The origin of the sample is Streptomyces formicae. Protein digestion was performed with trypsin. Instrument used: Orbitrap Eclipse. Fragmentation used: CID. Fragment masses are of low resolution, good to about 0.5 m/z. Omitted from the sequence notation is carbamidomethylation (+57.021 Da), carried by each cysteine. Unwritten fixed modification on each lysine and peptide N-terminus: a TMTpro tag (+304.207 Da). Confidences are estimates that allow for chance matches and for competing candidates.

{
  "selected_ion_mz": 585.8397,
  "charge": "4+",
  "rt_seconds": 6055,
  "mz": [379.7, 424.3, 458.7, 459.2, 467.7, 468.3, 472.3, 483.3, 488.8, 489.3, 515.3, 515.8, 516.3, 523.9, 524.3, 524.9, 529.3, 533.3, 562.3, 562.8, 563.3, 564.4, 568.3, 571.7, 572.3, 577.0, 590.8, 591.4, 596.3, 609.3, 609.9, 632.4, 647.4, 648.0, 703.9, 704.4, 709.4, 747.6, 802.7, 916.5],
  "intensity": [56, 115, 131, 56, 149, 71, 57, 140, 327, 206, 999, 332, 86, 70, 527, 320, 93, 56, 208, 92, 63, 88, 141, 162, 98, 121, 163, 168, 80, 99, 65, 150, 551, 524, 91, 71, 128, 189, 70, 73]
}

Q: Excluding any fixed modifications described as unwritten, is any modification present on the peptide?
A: No modification to report.

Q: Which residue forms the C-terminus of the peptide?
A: Arginine, symbol R.

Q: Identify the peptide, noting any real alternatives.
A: {"LDVSGASLLGFPAVLIGHNR": "confident"}

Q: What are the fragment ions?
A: 483.3 (y4), 488.8 (y9²⁺), 515.3 (b2-H2O), 524.3 (b8²⁺), 533.3 (b2), 562.3 (y10²⁺), 590.8 (y11²⁺), 596.3 (y5), 609.3 (b10²⁺), 632.4 (b3), 647.4 (y12²⁺), 703.9 (y13²⁺), 709.4 (y6), 747.6 (y14²⁺), 802.7 (y16-H2O²⁺), 916.5 (b7-H2O)

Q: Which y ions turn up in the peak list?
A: y4, y5, y6, y9, y10, y11, y12, y13 and y14.